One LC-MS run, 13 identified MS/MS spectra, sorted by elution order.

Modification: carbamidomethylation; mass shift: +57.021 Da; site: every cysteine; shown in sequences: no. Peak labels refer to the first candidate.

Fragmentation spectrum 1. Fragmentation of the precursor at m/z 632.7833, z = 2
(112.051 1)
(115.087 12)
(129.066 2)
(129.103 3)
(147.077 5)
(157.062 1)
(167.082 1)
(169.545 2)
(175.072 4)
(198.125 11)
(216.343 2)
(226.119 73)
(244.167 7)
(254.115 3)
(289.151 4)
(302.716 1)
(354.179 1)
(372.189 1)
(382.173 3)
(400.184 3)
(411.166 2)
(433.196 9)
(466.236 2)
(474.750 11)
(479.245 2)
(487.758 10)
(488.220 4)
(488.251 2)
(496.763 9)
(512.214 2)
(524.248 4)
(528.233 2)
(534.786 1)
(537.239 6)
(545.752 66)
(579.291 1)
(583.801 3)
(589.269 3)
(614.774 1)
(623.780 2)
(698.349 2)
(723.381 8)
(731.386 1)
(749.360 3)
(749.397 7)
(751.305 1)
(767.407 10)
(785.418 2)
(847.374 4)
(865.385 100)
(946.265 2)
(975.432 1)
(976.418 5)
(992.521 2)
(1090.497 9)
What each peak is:
244.167,y2 +PK
411.166,y3 +S[+79.9663]
512.214,y4 +T
865.385,y7 +PQQ
433.196,y7^2+
1090.497,y9 +PQ
545.752,y9^2+
589.269,y10^2+ +S
175.072,b2 +SS
400.184,b4 +PQ
129.103,y1-H2O
751.305,y6-NH3
767.407,y7-H3PO4
847.374,y7-H2O
975.432,y8-H2O
976.418,y8-NH3
488.220,y8-H2O^2+
992.521,y9-H3PO4
496.763,y9-H3PO4^2+
537.239,y9-NH3^2+
157.062,b2-H2O
254.115,b3-H2O
382.173,b4-H2O
147.077,a2
372.189,a4
583.801,p-H3PO4^2+
623.780,p-H2O^2+
198.125,PQ-CO internal
226.119,PQ internal
354.179,QPQ internal
579.291,PQPQQ internal
Possible sequences:
#1 SSPQPQQTS[+79.9663]PK: 98%
Error: +1.9 ppm; Share of listed intensity explained: 81%; Cleavages seen: 6 of 10; Neutral mass: 1263.552 Da

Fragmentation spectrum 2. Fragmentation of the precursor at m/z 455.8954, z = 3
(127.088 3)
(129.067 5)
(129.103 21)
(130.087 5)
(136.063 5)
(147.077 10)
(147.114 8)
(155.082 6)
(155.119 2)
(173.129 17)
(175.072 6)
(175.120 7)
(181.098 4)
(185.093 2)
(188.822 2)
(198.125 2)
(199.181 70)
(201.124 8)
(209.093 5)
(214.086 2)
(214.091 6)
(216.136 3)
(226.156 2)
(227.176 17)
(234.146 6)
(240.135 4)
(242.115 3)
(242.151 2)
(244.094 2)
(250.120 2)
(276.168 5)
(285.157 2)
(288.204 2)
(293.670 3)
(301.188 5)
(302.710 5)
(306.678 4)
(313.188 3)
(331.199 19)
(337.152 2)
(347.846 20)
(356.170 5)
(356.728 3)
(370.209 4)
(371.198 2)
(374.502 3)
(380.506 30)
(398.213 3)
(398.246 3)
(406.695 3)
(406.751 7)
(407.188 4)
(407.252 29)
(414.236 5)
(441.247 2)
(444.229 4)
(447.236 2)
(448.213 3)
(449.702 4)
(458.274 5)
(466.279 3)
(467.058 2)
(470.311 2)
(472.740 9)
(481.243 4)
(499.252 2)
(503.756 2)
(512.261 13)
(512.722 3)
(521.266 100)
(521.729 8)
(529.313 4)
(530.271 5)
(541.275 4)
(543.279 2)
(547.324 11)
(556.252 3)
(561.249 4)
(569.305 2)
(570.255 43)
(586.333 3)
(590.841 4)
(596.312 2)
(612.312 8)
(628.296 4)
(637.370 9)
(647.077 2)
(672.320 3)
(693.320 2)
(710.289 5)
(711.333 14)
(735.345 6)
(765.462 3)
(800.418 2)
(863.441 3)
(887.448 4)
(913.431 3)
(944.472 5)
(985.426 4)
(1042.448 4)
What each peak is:
147.114,y1 +K
234.146,y2 +S
331.199,y3 +P
449.702,y7^2+
985.426,y8 +S
1042.448,y9 +G
521.729,y9^2+
570.255,y10^2+ +P
380.506,y10^3+
227.176,b2 +II
129.103,y1-H2O
130.087,y1-NH3
216.136,y2-H2O
313.188,y3-H2O
414.236,y4-H3PO4
543.279,y5-H3PO4
672.320,y6-H3PO4
800.418,y7-H3PO4
887.448,y8-H3PO4
444.229,y8-H3PO4^2+
944.472,y9-H3PO4
472.740,y9-H3PO4^2+
512.722,y9-H2O^2+
521.266,y10-H3PO4^2+
561.249,y10-H2O^2+
199.181,a2
127.088,PG-CO internal
155.082,PG internal
185.093,PS internal
242.115,PGS internal
370.209,PGSK internal
499.252,PGSKE internal
628.296,PGSKEE internal
Possible sequences:
#1 IIPGSKEET[+79.9663]PSK: 98%
Error: +4.0 ppm; Share of listed intensity explained: 55%; Cleavages seen: 7 of 11; Neutral mass: 1364.664 Da

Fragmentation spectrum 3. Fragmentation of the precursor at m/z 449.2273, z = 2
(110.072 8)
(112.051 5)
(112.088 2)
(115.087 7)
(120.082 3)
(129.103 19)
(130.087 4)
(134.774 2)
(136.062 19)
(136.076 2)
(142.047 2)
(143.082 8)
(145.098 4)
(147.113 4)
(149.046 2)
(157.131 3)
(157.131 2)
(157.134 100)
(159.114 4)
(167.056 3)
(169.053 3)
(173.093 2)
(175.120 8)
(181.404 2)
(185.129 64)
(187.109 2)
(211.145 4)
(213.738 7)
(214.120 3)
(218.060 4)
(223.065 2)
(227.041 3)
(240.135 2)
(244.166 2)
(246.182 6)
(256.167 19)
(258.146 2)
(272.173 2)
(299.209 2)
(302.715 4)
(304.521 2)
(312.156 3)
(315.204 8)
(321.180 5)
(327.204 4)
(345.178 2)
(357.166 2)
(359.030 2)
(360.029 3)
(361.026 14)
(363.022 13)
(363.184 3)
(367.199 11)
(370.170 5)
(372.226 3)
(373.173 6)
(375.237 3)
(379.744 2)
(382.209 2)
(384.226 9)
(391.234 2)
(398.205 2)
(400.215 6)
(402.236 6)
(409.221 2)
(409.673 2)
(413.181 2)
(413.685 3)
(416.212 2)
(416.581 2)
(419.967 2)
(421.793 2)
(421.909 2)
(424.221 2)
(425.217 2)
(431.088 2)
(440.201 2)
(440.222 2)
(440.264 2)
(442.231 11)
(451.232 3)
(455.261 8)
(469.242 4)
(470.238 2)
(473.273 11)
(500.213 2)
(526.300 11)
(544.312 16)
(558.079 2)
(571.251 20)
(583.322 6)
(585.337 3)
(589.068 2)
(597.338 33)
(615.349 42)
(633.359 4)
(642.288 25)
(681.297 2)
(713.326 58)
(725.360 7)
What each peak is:
147.113,y1 +K
246.182,y2 +V
413.181,y3 +S[+79.9663]
500.213,y4 +S
571.251,y5 +A
642.288,y6 +A
713.326,y7 +A
357.166,y7^2+
185.129,b2 +AL
256.167,b3 +A
327.204,b4 +A
129.103,y1-H2O
130.087,y1-NH3
315.204,y3-H3PO4
402.236,y4-H3PO4
473.273,y5-H3PO4
544.312,y6-H3PO4
615.349,y7-H3PO4
157.134,a2
299.209,a4
440.222,p-H2O^2+
115.087,AA-CO internal
143.082,AA internal
214.120,AAA internal
Possible sequences:
#1 ALAAASS[+79.9663]VK: 98%
Error: +3.6 ppm; Share of listed intensity explained: 57%; Cleavages seen: 7 of 8; Neutral mass: 896.440 Da

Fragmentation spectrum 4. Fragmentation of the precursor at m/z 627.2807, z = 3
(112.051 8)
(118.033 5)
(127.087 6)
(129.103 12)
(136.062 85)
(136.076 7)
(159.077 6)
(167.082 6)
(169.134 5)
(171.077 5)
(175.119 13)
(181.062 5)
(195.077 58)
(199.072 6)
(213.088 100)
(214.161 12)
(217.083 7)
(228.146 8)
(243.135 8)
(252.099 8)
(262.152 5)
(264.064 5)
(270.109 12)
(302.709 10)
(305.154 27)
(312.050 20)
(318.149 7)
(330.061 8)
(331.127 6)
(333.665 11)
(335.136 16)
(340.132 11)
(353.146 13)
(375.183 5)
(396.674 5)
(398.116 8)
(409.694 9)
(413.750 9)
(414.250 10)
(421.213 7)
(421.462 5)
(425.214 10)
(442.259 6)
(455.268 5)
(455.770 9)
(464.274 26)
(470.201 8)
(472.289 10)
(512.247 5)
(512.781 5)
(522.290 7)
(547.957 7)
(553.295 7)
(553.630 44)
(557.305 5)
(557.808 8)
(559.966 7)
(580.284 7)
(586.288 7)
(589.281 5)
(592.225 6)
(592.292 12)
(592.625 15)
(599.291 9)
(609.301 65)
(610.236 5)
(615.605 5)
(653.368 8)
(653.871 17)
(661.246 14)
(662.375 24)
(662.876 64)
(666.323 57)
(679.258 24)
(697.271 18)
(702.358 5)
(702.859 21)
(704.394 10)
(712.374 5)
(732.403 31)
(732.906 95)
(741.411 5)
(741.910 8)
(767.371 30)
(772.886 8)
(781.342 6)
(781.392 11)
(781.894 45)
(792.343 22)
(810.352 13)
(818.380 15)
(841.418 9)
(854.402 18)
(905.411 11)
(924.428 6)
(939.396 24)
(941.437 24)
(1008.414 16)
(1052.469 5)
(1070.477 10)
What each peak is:
175.119,y1 +R
262.152,y2 +S
425.214,y3 +Y
512.247,y4 +S
609.301,y5 +P
305.154,y5^2+
666.323,y6 +G
333.665,y6^2+
767.371,y7 +T
854.402,y8 +S
941.437,y9 +S
1070.477,y10 +E
228.146,b2 +RA
610.236,b5 +S[+79.9663]QS
697.271,b6 +S
810.352,b7 +L
939.396,b8 +E
470.201,b8^2+
375.183,y7-H2O^2+
1052.469,y10-H2O
592.225,b5-H2O
599.291,b6-H3PO4
679.258,b6-H2O
340.132,b6-H2O^2+
712.374,b7-H3PO4
792.343,b7-H2O
396.674,b7-H2O^2+
841.418,b8-H3PO4
421.213,b8-H3PO4^2+
1008.414,b9-H2O
136.076,imm(Y)
Possible sequences:
#1 RAS[+79.9663]QSSLESSTGPSYSR: 95%
Error: +5.0 ppm; Share of listed intensity explained: 31%; Cleavages seen: 13 of 16; Neutral mass: 1878.820 Da

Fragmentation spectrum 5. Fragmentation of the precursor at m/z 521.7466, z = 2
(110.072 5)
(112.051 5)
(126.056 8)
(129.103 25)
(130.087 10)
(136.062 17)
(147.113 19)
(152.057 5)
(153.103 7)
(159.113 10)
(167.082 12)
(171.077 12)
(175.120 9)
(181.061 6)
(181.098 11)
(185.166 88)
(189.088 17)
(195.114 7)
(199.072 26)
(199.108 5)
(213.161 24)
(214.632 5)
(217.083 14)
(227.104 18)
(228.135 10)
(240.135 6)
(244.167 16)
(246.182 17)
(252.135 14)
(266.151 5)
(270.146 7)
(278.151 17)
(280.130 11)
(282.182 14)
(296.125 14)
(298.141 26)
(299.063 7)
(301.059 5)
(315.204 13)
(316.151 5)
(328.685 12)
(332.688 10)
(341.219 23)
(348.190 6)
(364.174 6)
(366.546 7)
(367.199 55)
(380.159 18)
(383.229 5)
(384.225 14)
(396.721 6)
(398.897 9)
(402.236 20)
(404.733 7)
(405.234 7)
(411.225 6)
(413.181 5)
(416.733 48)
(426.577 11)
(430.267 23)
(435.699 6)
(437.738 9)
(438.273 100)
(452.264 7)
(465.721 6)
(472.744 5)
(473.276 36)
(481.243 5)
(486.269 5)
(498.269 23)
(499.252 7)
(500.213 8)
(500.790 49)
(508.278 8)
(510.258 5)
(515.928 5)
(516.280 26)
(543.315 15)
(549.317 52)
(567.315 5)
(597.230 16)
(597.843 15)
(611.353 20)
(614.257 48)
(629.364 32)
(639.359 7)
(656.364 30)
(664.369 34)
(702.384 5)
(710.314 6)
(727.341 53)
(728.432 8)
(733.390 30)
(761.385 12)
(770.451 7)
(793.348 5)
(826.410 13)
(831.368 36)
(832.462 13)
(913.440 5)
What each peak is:
147.113,y1 +K
246.182,y2 +V
413.181,y3 +S[+79.9663]
500.213,y4 +S
614.257,y5 +N
727.341,y6 +L
364.174,y6^2+
826.410,y7 +V
913.440,y8 +S
217.083,b2 +ES
316.151,b3 +V
129.103,y1-H2O
130.087,y1-NH3
315.204,y3-H3PO4
402.236,y4-H3PO4
516.280,y5-H3PO4
597.230,y5-NH3
629.364,y6-H3PO4
710.314,y6-NH3
728.432,y7-H3PO4
199.072,b2-H2O
298.141,b3-H2O
411.225,b4-H2O
189.088,a2
Possible sequences:
#1 ESVLNSS[+79.9663]VK: 98%
Error: +4.1 ppm; Share of listed intensity explained: 26%; Cleavages seen: 8 of 8; Neutral mass: 1041.479 Da

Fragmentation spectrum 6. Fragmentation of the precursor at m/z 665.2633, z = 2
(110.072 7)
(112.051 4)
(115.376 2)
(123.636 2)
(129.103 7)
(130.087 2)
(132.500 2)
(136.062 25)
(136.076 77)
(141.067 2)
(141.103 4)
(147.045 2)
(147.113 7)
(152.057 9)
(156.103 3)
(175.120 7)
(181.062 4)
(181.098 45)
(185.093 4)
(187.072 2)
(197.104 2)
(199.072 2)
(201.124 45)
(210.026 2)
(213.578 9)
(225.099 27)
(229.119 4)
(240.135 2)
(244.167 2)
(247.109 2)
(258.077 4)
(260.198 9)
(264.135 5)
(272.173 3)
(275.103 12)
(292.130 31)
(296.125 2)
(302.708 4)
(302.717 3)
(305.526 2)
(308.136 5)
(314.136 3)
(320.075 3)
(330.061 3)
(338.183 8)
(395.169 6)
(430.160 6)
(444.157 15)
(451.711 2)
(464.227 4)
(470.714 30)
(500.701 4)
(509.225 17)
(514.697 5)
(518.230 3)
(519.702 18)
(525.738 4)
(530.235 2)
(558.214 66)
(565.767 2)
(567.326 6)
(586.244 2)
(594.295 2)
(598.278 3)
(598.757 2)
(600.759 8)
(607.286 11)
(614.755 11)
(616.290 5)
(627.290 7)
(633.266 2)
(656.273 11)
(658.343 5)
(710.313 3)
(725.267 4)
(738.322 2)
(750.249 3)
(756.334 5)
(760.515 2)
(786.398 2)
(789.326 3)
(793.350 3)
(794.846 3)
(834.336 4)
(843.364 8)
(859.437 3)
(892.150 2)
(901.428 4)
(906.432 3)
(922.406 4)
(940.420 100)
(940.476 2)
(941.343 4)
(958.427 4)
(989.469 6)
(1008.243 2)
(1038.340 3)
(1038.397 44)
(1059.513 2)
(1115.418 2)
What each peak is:
175.120,y1 +R
338.183,y2 +Y
725.267,y5 +YGS[+79.9663]
941.343,y7 +SE
1038.397,y8 +P
519.702,y8^2+
292.130,b2 +YQ
464.227,y4-H3PO4
627.290,y5-H3PO4
756.334,y6-H3PO4
843.364,y7-H3PO4
940.420,y8-H3PO4
470.714,y8-H3PO4^2+
275.103,b2-NH3
264.135,a2
185.093,PS internal
296.125,PSE-H2O internal
314.136,PSE internal
136.076,imm(Y)
Possible sequences:
#1 YQPSEYGS[+79.9663]YR: 99%
Error: +3.5 ppm; Share of listed intensity explained: 41%; Cleavages seen: 5 of 9; Neutral mass: 1328.512 Da

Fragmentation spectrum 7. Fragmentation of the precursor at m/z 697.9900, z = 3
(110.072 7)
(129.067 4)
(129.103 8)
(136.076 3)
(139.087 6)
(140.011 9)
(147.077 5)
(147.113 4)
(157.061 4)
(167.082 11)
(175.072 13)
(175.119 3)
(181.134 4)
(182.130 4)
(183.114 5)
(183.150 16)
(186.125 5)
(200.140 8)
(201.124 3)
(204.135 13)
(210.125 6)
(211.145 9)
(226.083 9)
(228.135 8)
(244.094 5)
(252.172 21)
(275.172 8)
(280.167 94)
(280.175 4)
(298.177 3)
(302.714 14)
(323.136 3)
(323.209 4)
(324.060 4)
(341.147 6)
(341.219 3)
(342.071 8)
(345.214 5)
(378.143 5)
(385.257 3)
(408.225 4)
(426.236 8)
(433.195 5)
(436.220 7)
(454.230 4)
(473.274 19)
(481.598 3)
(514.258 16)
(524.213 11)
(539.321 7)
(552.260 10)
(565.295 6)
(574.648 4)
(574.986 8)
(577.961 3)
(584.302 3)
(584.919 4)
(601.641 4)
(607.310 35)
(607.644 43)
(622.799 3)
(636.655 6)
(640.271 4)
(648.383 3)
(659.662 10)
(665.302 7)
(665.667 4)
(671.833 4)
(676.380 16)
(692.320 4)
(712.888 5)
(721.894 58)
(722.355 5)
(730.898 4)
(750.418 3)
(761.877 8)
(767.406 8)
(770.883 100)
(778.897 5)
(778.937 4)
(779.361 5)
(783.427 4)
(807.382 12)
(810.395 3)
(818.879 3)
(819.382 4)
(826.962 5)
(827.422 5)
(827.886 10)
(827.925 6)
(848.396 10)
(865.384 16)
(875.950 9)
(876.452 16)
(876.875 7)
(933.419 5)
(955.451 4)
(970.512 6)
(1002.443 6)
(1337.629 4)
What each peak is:
147.113,y1 +K
204.135,y2 +G
275.172,y3 +A
473.274,y5 +PT
640.271,y6 +S[+79.9663]
865.384,y8 +PQ
433.195,y8^2+
1002.443,y9 +H
671.833,y12^2+ +VQL
722.355,y13^2+ +T
770.883,y14^2+ +P
827.422,y15^2+ +L
875.950,y16^2+ +P
584.302,y16^3+
175.072,b2 +SS
342.071,b3 +S[+79.9663]
129.103,y1-H2O
186.125,y2-H2O
228.135,y5-H2O^2+
767.406,y8-H3PO4
721.894,y14-H3PO4^2+
761.877,y14-H2O^2+
826.962,y16-H3PO4^2+
157.061,b2-H2O
244.094,b3-H3PO4
324.060,b3-H2O
341.147,b4-H3PO4
454.230,b5-H3PO4
147.077,a2
692.320,p-NH3^3+
280.167,PTV-H2O internal
298.177,PTV internal
341.219,VQL internal
378.143,S[+79.9663]PL internal
426.236,PTVQ internal
539.321,PTVQL internal
676.380,PTVQLH internal
110.072,imm(H)
827.925,y15^2+ iso1
876.452,y16^2+ iso1
Possible sequences:
#1 SSS[+79.9663]PLPTVQLHPQS[+79.9663]PTAGK: 90%
#2 S[+79.9663]SSPLPTVQLHPQS[+79.9663]PTAGK: 10%
Error: +2.0 ppm; Share of listed intensity explained: 54%; Cleavages seen: 13 of 18; Neutral mass: 2090.948 Da

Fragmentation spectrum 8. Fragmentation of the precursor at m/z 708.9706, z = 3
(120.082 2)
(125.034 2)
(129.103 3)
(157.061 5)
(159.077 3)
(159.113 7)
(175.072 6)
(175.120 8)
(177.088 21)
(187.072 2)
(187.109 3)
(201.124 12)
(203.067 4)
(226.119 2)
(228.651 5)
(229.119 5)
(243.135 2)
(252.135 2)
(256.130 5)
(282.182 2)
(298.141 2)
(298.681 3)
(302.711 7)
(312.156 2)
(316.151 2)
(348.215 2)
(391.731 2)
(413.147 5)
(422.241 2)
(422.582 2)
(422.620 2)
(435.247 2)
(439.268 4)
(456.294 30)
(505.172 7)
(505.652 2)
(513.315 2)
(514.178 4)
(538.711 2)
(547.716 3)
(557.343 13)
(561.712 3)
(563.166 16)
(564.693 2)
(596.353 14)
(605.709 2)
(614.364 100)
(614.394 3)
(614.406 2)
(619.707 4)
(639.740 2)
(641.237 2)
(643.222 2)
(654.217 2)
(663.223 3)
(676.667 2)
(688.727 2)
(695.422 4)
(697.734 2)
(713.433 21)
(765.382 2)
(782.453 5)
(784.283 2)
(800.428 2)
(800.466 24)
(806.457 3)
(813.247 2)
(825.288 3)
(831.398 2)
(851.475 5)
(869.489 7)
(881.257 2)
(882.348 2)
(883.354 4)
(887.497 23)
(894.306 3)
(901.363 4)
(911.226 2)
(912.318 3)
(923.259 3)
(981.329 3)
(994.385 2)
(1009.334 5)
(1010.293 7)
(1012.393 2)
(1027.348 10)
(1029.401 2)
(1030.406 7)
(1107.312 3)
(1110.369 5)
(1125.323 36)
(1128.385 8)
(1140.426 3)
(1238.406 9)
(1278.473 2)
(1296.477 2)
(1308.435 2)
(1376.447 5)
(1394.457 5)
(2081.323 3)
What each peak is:
175.120,y1 +R
456.294,y4 +PLA
228.651,y4^2+
557.343,y5 +T
614.364,y6 +G
713.433,y7 +V
800.466,y8 +S
887.497,y9 +S
203.067,b2 +DS
911.226,b7
1010.293,b8 +V
505.652,b8^2+
1125.323,b9 +D
563.166,b9^2+
1238.406,b10 +I
619.707,b10^2+
663.223,b11^2+ +S
439.268,y4-NH3
596.353,y6-H2O
298.681,y6-H2O^2+
695.422,y7-H2O
348.215,y7-H2O^2+
782.453,y8-H2O
391.731,y8-H2O^2+
869.489,y9-H2O
435.247,y9-H2O^2+
813.247,b7-H3PO4
912.318,b8-H3PO4
1027.348,b9-H3PO4
1107.312,b9-H2O
514.178,b9-H3PO4^2+
1140.426,b10-H3PO4
654.217,b11-H2O^2+
1394.457,b12-H2O
697.734,b12-H2O^2+
175.072,a2
159.077,GT internal
159.113,SV-CO internal
187.109,SV internal
201.124,IS internal
229.119,DI internal
256.130,GTP internal
282.182,PLA internal
298.141,DIS-H2O internal
316.151,DIS internal
Possible sequences:
#1 DSS[+79.9663]DEHCVDISSVGTPLAR: 95%
#2 DS[+79.9663]SDEHCVDISSVGTPLAR: 5%
Error: +3.2 ppm; Share of listed intensity explained: 71%; Cleavages seen: 11 of 18; Neutral mass: 2123.890 Da

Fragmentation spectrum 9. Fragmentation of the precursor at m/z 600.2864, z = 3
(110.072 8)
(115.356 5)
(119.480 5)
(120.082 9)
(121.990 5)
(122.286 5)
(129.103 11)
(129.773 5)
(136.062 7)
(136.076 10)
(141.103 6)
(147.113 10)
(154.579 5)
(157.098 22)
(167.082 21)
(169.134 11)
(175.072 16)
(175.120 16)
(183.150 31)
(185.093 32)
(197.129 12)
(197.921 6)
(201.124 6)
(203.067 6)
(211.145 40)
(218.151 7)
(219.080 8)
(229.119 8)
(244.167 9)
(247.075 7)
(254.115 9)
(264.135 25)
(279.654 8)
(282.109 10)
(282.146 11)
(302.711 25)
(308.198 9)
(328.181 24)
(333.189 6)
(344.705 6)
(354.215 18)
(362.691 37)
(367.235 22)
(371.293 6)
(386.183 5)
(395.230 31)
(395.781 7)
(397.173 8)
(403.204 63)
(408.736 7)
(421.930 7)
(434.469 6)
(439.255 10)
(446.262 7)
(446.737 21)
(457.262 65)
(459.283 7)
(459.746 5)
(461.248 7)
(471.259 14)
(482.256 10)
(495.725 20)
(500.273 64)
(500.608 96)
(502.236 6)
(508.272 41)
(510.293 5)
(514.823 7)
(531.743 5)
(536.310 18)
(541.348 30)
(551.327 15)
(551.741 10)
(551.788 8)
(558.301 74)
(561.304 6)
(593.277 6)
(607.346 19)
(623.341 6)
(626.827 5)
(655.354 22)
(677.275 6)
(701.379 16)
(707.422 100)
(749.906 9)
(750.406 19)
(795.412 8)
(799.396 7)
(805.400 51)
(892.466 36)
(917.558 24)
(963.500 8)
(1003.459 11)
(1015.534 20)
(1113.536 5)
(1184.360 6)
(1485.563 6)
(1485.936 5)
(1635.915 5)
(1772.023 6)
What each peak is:
175.120,y1 +R
333.189,y3 +AS
461.248,y4 +Q
558.301,y5 +P
279.654,y5^2+
655.354,y6 +P
328.181,y6^2+
495.725,y9^2+ +PAS[+79.9663]
203.067,b2 +DS
397.173,b4 +PP
623.341,b6 +LL
362.691,y7-H3PO4^2+
795.412,y8-H3PO4
892.466,y9-H3PO4
446.737,y9-H3PO4^2+
963.500,y10-H3PO4
482.256,y10-H3PO4^2+
701.379,y14-H3PO4^2+
749.906,y15-H3PO4^2+
282.109,b3-H2O
175.072,a2
264.135,SPP-H2O internal
282.146,SPP internal
308.198,PPL internal
395.230,SPPL internal
439.255,PLLD internal
510.293,PLLDA internal
536.310,PPLLD internal
607.346,PPLLDA internal
Possible sequences:
#1 DSPPLLDAPAS[+79.9663]PPQASR: 99%
Error: +4.2 ppm; Share of listed intensity explained: 30%; Cleavages seen: 9 of 16; Neutral mass: 1797.837 Da

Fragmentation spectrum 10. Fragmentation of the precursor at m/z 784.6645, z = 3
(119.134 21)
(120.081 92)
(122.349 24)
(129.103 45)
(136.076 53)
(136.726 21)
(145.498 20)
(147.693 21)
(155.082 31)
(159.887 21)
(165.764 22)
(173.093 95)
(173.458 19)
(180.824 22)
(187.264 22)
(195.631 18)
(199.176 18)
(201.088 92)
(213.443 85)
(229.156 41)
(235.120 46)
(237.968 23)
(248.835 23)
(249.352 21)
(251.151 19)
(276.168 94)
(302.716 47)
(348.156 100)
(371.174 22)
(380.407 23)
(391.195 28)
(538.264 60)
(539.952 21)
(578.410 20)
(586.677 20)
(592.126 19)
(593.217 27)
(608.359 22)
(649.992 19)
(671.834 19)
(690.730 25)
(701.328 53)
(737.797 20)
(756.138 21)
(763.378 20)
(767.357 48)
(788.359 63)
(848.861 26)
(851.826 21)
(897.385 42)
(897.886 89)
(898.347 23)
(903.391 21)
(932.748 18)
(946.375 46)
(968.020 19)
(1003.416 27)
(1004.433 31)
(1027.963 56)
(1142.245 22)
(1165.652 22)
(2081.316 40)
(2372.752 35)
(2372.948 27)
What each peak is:
276.168,y2 +TR
391.195,y3 +D
538.264,y4 +F
701.328,y5 +Y
788.359,y6 +S
1004.433,y8 +DT
946.375,y15^2+
201.088,b2 +AE
348.156,b3 +F
848.861,y14-H3PO4^2+
897.385,y15-H3PO4^2+
173.093,a2
120.081,imm(F)
136.076,imm(Y)
897.886,y15-H3PO4^2+ iso1
Possible sequences:
#1 AEFIPHLES[+79.9663]EDDTSYFDTR: 98%
Error: +3.6 ppm; Share of listed intensity explained: 42%; Cleavages seen: 9 of 18; Neutral mass: 2350.972 Da

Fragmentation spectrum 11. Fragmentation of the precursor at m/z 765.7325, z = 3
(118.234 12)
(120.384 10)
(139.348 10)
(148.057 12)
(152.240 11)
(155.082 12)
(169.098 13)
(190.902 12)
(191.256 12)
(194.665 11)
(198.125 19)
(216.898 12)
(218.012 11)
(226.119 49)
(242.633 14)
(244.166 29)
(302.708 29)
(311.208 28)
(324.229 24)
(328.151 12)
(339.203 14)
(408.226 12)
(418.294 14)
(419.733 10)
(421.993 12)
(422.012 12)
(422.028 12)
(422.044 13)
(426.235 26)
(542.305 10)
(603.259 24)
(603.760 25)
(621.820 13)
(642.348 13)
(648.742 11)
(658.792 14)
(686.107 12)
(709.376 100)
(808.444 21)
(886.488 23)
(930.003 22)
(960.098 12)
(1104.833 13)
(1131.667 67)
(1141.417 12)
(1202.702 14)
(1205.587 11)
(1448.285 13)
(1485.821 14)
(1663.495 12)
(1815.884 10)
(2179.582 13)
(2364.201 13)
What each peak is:
709.376,y6
808.444,y7 +V
1131.667,y10 +PIL
1202.702,y11 +A
886.488,y16^2+
930.003,y17^2+ +S
226.119,b3-H3PO4
339.203,b4-H3PO4
426.235,b5-H3PO4
603.259,b6-H2O
324.229,PIL internal
328.151,PTE internal
Possible sequences:
#1 GS[+79.9663]VISPTELEAPILVPHTAQR: 85%
#2 something unlisted: 15%
Error: +3.7 ppm; Share of listed intensity explained: 41%; Cleavages seen: 6 of 20; Neutral mass: 2294.176 Da

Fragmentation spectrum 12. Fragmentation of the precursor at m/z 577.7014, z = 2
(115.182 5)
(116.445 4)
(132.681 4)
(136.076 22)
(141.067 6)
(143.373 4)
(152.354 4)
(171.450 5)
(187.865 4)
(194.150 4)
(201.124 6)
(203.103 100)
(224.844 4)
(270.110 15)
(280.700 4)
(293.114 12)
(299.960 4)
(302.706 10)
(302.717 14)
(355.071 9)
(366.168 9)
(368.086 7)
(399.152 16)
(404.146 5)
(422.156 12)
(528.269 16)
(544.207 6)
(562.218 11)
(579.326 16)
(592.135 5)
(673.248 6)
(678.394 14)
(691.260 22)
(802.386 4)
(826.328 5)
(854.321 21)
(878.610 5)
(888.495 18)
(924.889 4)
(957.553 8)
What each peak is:
203.103,y2 +PS
366.168,y3 +Y
368.086,b3 +S[+79.9663]AE
141.067,b2-H3PO4
270.110,b3-H3PO4
399.152,b4-H3PO4
562.218,b5-H3PO4
691.260,b6-H3PO4
854.321,b7-H3PO4
293.114,EY internal
404.146,EEY-H2O internal
422.156,EEY internal
136.076,imm(Y)
Possible sequences:
#1 S[+79.9663]AEEYEYPS: 99%
Error: +2.6 ppm; Share of listed intensity explained: 57%; Cleavages seen: 3 of 8; Neutral mass: 1153.388 Da

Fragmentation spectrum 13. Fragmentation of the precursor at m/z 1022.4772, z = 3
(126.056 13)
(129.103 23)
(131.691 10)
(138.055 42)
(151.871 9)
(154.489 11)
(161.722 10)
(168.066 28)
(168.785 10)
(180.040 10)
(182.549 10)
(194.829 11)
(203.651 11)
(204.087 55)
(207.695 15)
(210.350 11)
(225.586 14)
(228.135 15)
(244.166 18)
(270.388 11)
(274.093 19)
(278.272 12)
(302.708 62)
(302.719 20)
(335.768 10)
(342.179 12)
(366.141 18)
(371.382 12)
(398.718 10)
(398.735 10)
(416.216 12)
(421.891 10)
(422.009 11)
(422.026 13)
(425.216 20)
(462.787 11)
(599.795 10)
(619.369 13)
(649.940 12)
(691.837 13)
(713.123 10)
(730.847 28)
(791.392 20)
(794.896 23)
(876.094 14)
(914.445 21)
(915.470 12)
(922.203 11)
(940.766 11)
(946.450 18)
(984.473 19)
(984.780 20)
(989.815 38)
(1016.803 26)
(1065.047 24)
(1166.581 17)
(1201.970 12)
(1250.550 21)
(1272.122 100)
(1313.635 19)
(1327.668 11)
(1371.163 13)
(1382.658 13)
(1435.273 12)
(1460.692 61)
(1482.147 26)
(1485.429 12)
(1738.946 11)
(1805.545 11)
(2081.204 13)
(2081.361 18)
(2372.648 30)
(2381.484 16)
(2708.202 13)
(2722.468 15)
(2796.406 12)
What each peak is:
791.392,y7
1250.550,y12
1460.692,y14 +PL
730.847,y14^2+
794.896,y15^2+ +K
915.470,y17^2+ +QL
1065.047,y19^2+ +WL
1272.122,y23^2+
984.780,y26^3+ +NNT[+79.9663]
228.135,b2 +LN
342.179,b3 +N
1313.635,y24-H3PO4^2+
425.216,b4-H3PO4
989.815,p-H3PO4^3+
1016.803,p-NH3^3+
Possible sequences:
#1 LNNT[+79.9663]PDSDWLQLKPLAGTDDSVVSEDR: 90%
Error: +2.3 ppm; Share of listed intensity explained: 31%; Cleavages seen: 10 of 26; Neutral mass: 3064.410 Da

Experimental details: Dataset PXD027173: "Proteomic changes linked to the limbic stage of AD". The material is from Homo sapiens. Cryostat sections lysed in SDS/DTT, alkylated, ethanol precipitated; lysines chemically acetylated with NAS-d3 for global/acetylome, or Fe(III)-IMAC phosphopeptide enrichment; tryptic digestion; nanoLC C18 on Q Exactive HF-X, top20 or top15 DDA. Recorded for this sample: material: brain tissue, perirhinal cortex; clinical group: Alzheimer's disease (Braak stage III-IV); extract: Fe(III)-IMAC phosphopeptide enrichment. Proteolysis was carried out with trypsin. The data were collected using HCD fragmentation.